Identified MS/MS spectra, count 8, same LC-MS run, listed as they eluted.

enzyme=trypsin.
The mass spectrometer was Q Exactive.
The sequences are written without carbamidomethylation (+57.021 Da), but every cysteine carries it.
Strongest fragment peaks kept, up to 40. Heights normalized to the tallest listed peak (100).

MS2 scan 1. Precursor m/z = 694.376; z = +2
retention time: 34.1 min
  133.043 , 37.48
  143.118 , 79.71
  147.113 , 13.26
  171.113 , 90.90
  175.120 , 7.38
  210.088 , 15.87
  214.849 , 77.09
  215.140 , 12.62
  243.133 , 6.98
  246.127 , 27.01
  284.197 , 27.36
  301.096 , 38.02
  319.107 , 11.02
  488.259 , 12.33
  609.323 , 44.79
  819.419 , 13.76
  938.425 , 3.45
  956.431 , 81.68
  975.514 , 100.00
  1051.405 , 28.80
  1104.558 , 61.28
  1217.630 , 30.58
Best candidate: AVLEGVNKETAEK 90%
Molecular formula: C59H102N16O22
Order taken from the database: A1-V2, G5-V6, N7-E12
Labelled peaks:
  133.043 , 37.48 [n/a]
  143.118 , 79.71 [a2]
  147.113 , 13.26 [y1]
  171.113 , 90.90 [b2]
  175.120 , 7.38 [n/a]
  210.088 , 15.87 [n/a]
  214.849 , 77.09 [n/a]
  215.140 , 12.62 [int. LE-CO]
  243.133 , 6.98 [int. LE]
  246.127 , 27.01 [n/a]
  284.197 , 27.36 [b3]
  301.096 , 38.02 [n/a]
  319.107 , 11.02 [n/a]
  488.259 , 12.33 [y9++]
  609.323 , 44.79 [y11++]
  819.419 , 13.76 [y7]
  938.425 , 3.45 [n/a]
  956.431 , 81.68 [n/a]
  975.514 , 100.00 [y9]
  1051.405 , 28.80 [n/a]
  1104.558 , 61.28 [y10]
  1217.630 , 30.58 [y11]

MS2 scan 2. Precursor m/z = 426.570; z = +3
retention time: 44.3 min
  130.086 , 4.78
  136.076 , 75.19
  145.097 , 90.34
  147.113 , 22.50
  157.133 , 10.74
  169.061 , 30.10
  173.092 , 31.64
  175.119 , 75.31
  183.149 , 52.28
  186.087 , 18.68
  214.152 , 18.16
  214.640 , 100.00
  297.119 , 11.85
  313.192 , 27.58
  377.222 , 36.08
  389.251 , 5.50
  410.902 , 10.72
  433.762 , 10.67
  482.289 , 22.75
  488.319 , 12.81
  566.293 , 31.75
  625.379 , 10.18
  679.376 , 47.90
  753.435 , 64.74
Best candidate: EGQPIGAHVTIR 99%
Molecular formula: C55H92N18O17
Order taken from the database: E1-Q3, G6-A7, T10-I11
Labelled peaks:
  130.086 , 4.78 [n/a]
  136.076 , 75.19 [n/a]
  145.097 , 90.34 [n/a]
  147.113 , 22.50 [n/a]
  157.133 , 10.74 [n/a]
  169.061 , 30.10 [b2-H2O]
  173.092 , 31.64 [n/a]
  175.119 , 75.31 [y1]
  183.149 , 52.28 [n/a]
  186.087 , 18.68 [int. GQ]
  214.152 , 18.16 [n/a]
  214.640 , 100.00 [n/a]
  297.119 , 11.85 [b3-H2O]
  313.192 , 27.58 [y5++]
  377.222 , 36.08 [y7++]
  389.251 , 5.50 [y3]
  410.902 , 10.72 [n/a]
  433.762 , 10.67 [y8++]
  482.289 , 22.75 [y9++]
  488.319 , 12.81 [y4]
  566.293 , 31.75 [n/a]
  625.379 , 10.18 [y5]
  679.376 , 47.90 [n/a]
  753.435 , 64.74 [y7]

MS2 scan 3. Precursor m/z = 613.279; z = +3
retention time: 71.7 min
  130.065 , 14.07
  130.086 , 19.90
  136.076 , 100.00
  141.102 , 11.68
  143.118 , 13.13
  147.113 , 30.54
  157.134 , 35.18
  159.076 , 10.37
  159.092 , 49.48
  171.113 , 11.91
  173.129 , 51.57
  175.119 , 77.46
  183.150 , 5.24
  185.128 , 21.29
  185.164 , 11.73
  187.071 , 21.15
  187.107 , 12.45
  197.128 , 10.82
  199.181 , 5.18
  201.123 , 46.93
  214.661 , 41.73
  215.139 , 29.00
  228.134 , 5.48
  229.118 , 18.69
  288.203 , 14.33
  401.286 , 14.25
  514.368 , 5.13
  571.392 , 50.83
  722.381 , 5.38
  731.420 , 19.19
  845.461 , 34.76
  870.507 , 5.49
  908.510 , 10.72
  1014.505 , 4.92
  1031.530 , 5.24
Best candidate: SM[Oxidation]DEAWAGENCGLLLR 98%
Molecular formula: C76H120N22O27S2
Order taken from the database: S1-A7, G8-E9
Labelled peaks:
  130.065 , 14.07 [n/a]
  130.086 , 19.90 [n/a]
  136.076 , 100.00 [n/a]
  141.102 , 11.68 [n/a]
  143.118 , 13.13 [n/a]
  147.113 , 30.54 [n/a]
  157.134 , 35.18 [n/a]
  159.076 , 10.37 [n/a]
  159.092 , 49.48 [immonium W]
  171.113 , 11.91 [n/a]
  173.129 , 51.57 [n/a]
  175.119 , 77.46 [y1]
  183.150 , 5.24 [n/a]
  185.128 , 21.29 [n/a]
  185.164 , 11.73 [n/a]
  187.071 , 21.15 [n/a]
  187.107 , 12.45 [n/a]
  197.128 , 10.82 [n/a]
  199.181 , 5.18 [n/a]
  201.123 , 46.93 [n/a]
  214.661 , 41.73 [n/a]
  215.139 , 29.00 [n/a]
  228.134 , 5.48 [n/a]
  229.118 , 18.69 [n/a]
  288.203 , 14.33 [y2]
  401.286 , 14.25 [y3]
  514.368 , 5.13 [y4]
  571.392 , 50.83 [y5]
  722.381 , 5.38 [n/a]
  731.420 , 19.19 [y6]
  845.461 , 34.76 [y7]
  870.507 , 5.49 [n/a]
  908.510 , 10.72 [n/a]
  1014.505 , 4.92 [y9-NH3]
  1031.530 , 5.24 [y9]

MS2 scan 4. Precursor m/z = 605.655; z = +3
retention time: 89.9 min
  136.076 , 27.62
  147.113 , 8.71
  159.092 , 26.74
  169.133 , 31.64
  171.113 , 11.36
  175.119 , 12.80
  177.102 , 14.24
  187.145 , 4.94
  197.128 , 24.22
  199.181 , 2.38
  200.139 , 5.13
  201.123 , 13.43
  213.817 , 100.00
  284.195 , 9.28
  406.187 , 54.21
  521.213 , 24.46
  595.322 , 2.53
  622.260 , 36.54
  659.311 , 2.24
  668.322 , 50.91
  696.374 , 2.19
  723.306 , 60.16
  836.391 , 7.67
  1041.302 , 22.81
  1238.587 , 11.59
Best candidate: LGLPVPPGFTITTDACR 99%
Molecular formula: C81H131N21O24S
Order taken from the database: L1-G2, P4-V5, P7-T10, A15-C16
Labelled peaks:
  136.076 , 27.62 [n/a]
  147.113 , 8.71 [n/a]
  159.092 , 26.74 [n/a]
  169.133 , 31.64 [int. PV-CO]
  171.113 , 11.36 [b2]
  175.119 , 12.80 [y1]
  177.102 , 14.24 [n/a]
  187.145 , 4.94 [n/a]
  197.128 , 24.22 [int. PV]
  199.181 , 2.38 [n/a]
  200.139 , 5.13 [n/a]
  201.123 , 13.43 [n/a]
  213.817 , 100.00 [n/a]
  284.195 , 9.28 [b3]
  406.187 , 54.21 [y3]
  521.213 , 24.46 [y4]
  595.322 , 2.53 [int. PVPPGF]
  622.260 , 36.54 [y5]
  659.311 , 2.24 [y12-H2O++]
  668.322 , 50.91 [y12++]
  696.374 , 2.19 [n/a]
  723.306 , 60.16 [y6]
  836.391 , 7.67 [y7]
  1041.302 , 22.81 [n/a]
  1238.587 , 11.59 [y11]

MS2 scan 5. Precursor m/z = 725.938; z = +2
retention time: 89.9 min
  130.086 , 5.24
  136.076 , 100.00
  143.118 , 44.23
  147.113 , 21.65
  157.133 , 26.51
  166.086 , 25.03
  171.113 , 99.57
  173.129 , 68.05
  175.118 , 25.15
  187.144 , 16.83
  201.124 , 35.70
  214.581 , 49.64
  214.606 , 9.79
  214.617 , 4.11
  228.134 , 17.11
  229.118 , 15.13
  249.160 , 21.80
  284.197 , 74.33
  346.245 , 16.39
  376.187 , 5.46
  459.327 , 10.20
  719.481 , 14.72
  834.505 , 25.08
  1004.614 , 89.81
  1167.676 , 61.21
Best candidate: VALYGIDFLIAKK 99%
Molecular formula: C71H115N15O17
Order taken from the database: V1-A2, G5-I6, F8-L9, A11-K12
Labelled peaks:
  130.086 , 5.24 [y1-NH3]
  136.076 , 100.00 [immonium Y]
  143.118 , 44.23 [a2]
  147.113 , 21.65 [y1]
  157.133 , 26.51 [n/a]
  166.086 , 25.03 [n/a]
  171.113 , 99.57 [b2]
  173.129 , 68.05 [n/a]
  175.118 , 25.15 [n/a]
  187.144 , 16.83 [n/a]
  201.124 , 35.70 [int. ID-CO]
  214.581 , 49.64 [n/a]
  214.606 , 9.79 [n/a]
  214.617 , 4.11 [n/a]
  228.134 , 17.11 [n/a]
  229.118 , 15.13 [int. ID]
  249.160 , 21.80 [n/a]
  284.197 , 74.33 [b3]
  346.245 , 16.39 [y3]
  376.187 , 5.46 [int. IDF]
  459.327 , 10.20 [y4]
  719.481 , 14.72 [y6]
  834.505 , 25.08 [y7]
  1004.614 , 89.81 [y9]
  1167.676 , 61.21 [y10]

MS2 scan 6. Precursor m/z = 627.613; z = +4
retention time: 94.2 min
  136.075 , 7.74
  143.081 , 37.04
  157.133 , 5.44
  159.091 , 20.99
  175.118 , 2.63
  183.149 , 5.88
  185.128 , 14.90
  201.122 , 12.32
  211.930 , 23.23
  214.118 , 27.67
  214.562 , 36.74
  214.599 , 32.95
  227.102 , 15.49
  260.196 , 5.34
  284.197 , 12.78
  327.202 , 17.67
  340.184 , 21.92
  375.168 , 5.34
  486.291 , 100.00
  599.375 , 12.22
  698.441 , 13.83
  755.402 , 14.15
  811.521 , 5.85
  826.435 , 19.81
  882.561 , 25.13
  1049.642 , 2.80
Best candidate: AAALNM[Oxidation]IPTKTGAAQAVALVLPELK 90%
Molecular formula: C112H195N29O33S
Order taken from the database: N5-V17, P22-E23, L24-K25
Labelled peaks:
  136.075 , 7.74 [n/a]
  143.081 , 37.04 [b2]
  157.133 , 5.44 [int. AL-CO]
  159.091 , 20.99 [n/a]
  175.118 , 2.63 [n/a]
  183.149 , 5.88 [n/a]
  185.128 , 14.90 [int. AL]
  201.122 , 12.32 [n/a]
  211.930 , 23.23 [n/a]
  214.118 , 27.67 [b3]
  214.562 , 36.74 [n/a]
  214.599 , 32.95 [n/a]
  227.102 , 15.49 [int. PE]
  260.196 , 5.34 [y2]
  284.197 , 12.78 [int. VAL]
  327.202 , 17.67 [b4]
  340.184 , 21.92 [int. LPE]
  375.168 , 5.34 [int. LNM[Oxidation]]
  486.291 , 100.00 [y4]
  599.375 , 12.22 [y5]
  698.441 , 13.83 [y6]
  755.402 , 14.15 [n/a]
  811.521 , 5.85 [y7]
  826.435 , 19.81 [n/a]
  882.561 , 25.13 [y8]
  1049.642 , 2.80 [n/a]

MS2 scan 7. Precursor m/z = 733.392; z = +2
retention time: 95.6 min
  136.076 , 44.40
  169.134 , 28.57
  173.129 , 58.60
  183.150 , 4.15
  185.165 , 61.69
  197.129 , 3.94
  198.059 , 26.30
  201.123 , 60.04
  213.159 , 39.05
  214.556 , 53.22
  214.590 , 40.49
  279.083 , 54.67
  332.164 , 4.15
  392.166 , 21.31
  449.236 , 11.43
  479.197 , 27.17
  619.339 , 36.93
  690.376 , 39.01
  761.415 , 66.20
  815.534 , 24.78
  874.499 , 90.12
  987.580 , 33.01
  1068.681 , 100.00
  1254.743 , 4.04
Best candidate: SIMM[Oxidation]ILAAGLGTGSK 98%
Molecular formula: C62H112N16O20S2
Order taken from the database: S1-I2, G9-L10, G11-K15
Labelled peaks:
  136.076 , 44.40 [n/a]
  169.134 , 28.57 [n/a]
  173.129 , 58.60 [a2]
  183.150 , 4.15 [n/a]
  185.165 , 61.69 [n/a]
  197.129 , 3.94 [n/a]
  198.059 , 26.30 [n/a]
  201.123 , 60.04 [b2]
  213.159 , 39.05 [n/a]
  214.556 , 53.22 [n/a]
  214.590 , 40.49 [n/a]
  279.083 , 54.67 [int. MM[Oxidation]]
  332.164 , 4.15 [b3]
  392.166 , 21.31 [int. IMM[Oxidation]]
  449.236 , 11.43 [y5]
  479.197 , 27.17 [b4]
  619.339 , 36.93 [y7]
  690.376 , 39.01 [y8]
  761.415 , 66.20 [y9]
  815.534 , 24.78 [n/a]
  874.499 , 90.12 [y10]
  987.580 , 33.01 [y11]
  1068.681 , 100.00 [n/a]
  1254.743 , 4.04 [n/a]

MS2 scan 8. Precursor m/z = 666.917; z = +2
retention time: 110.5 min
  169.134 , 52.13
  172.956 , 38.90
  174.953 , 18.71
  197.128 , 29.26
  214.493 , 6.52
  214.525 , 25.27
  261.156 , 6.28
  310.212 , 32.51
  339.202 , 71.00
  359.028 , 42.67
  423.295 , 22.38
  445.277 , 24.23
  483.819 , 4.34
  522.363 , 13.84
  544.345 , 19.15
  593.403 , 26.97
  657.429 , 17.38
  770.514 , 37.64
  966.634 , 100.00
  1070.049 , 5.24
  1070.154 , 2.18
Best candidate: [Gln->pyro-Glu]-QVGVPVLLVALNK 99%
Molecular formula: C63H109N15O16
Order taken from the database: Q1-V4, P5-V6, A10-L11, N12-K13
Labelled peaks:
  169.134 , 52.13 [n/a]
  172.956 , 38.90 [n/a]
  174.953 , 18.71 [n/a]
  197.128 , 29.26 [n/a]
  214.493 , 6.52 [n/a]
  214.525 , 25.27 [n/a]
  261.156 , 6.28 [y2]
  310.212 , 32.51 [int. PVL]
  339.202 , 71.00 [n/a]
  359.028 , 42.67 [n/a]
  423.295 , 22.38 [int. PVLL]
  445.277 , 24.23 [y4]
  483.819 , 4.34 [y9++]
  522.363 , 13.84 [int. PVLLV]
  544.345 , 19.15 [y5]
  593.403 , 26.97 [int. PVLLVA]
  657.429 , 17.38 [y6]
  770.514 , 37.64 [y7]
  966.634 , 100.00 [y9]
  1070.049 , 5.24 [n/a]
  1070.154 , 2.18 [n/a]